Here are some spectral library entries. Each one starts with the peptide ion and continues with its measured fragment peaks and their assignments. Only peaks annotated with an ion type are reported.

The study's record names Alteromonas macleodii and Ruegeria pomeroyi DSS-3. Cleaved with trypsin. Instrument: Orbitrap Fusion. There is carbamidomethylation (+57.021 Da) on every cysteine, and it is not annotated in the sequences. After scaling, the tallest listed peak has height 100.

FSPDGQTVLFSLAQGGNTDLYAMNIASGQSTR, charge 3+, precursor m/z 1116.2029
175.118 18 y1
201.124 11 int(TV)
213.087 12 int(PD)
235.108 11 b2
276.168 11 y2
287.134 11 int(GQT)
363.199 24 y3
398.167 24 int(PDGQ)
531.251 9 y5-NH3
548.278 40 y5
598.281 9 int(PDGQTV)
632.262 15 b6
635.312 59 y6
706.347 100 y7
814.372 16 b8-H2O
819.432 30 y8
832.378 20 b8
916.448 5 y9-NH3
927.451 12 b9-H2O
933.475 64 y9
945.467 20 b9
1064.516 52 y10
1074.530 11 b10-H2O
1092.534 12 b10
1135.550 78 y11
1298.617 49 y12
1411.699 17 y13
1627.788 5 y15
1855.861 9 y18
How sure: 99%

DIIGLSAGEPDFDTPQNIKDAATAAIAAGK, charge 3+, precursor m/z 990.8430
201.123 86 a2
204.134 26 y2
229.118 80 b2
275.171 35 y3
342.203 30 b3
346.208 56 y4
371.230 21 a4
399.224 100 b4
459.294 18 y5
475.182 36 int(PDFD)
512.311 19 b5
530.331 17 y6
576.228 18 int(PDFDT)
685.390 16 y8-NH3
770.428 24 y16(2+)
820.947 19 y17(2+)
844.487 15 y10
951.998 15 y19(2+)
959.517 16 y11
1058.040 78 y21(2+)
1087.613 24 y12
1151.075 29 y23(2+)
1186.598 15 y24(2+)
1230.110 21 y25(2+)
1230.604 40 y25(2+)+i
1539.848 41 y16
How sure: 99%

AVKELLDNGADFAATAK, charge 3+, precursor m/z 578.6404
171.113 24 b2
200.139 39 y2-H2O
201.123 50 y2-NH3
218.150 34 y2
282.180 19 b3-NH3
319.197 50 y3
334.139 25 int(ADF)
343.162 13 int(LDN)
371.230 16 int(KEL)
372.226 13 y4-H2O
390.234 47 y4
428.250 19 b4
461.272 65 y5
541.335 25 b5
608.340 56 y6
723.366 100 y7
769.447 17 b7
773.394 17 y15-H2O(2+)
794.405 19 y8
851.423 25 y9
How sure: 99%

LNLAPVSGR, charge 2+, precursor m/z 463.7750
158.092 6 y1-NH3
169.097 4 int(AP)
169.133 7 int(PV-CO)
175.119 15 y1
185.128 2 int(LA)
197.128 4 int(PV)
200.139 11 a2
211.108 15 b2-NH3
228.134 83 b2
232.140 2 y2
258.150 9 y5(2+)
284.160 3 int(PVS)
299.171 11 int(NLA)
302.145 6 y3-NH3
319.172 6 y3
323.209 2 b3-H2O
324.190 2 b3-NH3
341.218 20 b3
418.241 5 y4
455.263 3 precursor-NH3(2+)
497.283 3 y5-H2O
498.267 7 y5-NH3
515.293 100 y5
569.306 2 y6-NH3
586.330 36 y6
699.414 29 y7
How sure: 99%

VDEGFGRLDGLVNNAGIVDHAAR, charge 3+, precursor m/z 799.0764
171.112 29 int(GL)
175.119 46 y1
187.107 15 a2
215.102 22 b2
229.093 16 int(NN)
334.677 13 y6(2+)
454.252 100 y4
569.280 54 y5
668.346 83 y6
678.338 13 b13-NH3(2+)
781.434 24 y7
909.486 42 y9
989.473 25 b9
1023.529 27 y10
1046.488 31 b10
1120.549 15 y11-NH3
1131.570 28 a11
1137.573 36 y11
1148.563 14 y22(2+)
1159.573 70 b11
1258.645 37 b12
1372.674 15 b13
How sure: 99%